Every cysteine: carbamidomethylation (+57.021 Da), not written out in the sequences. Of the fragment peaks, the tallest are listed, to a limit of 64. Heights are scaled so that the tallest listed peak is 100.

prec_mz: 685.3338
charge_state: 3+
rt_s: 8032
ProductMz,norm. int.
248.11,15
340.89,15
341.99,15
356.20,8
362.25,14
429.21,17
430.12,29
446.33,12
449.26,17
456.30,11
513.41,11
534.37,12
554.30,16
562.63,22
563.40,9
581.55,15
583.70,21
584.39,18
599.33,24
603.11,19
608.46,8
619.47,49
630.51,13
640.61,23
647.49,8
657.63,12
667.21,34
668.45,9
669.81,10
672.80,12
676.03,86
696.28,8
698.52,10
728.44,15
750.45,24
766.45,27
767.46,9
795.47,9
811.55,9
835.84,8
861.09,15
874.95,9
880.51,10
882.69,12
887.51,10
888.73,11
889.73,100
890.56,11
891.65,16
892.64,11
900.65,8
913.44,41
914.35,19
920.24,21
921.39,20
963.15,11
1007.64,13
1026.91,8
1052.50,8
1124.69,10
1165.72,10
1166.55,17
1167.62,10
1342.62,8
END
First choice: no reliable match

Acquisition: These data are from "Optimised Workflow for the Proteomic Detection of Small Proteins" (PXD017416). Taxonomy: Bacillus subtilis subsp. subtilis str. 168. Sample conditions: strain: 168 trp+; material: cells; extract: trypsin digest; method: LTQ Orbitrap Elite, CID. The digesting enzyme was trypsin. Precursor fragmentation: CID. The fragment scans are low resolution (about ±0.5 m/z).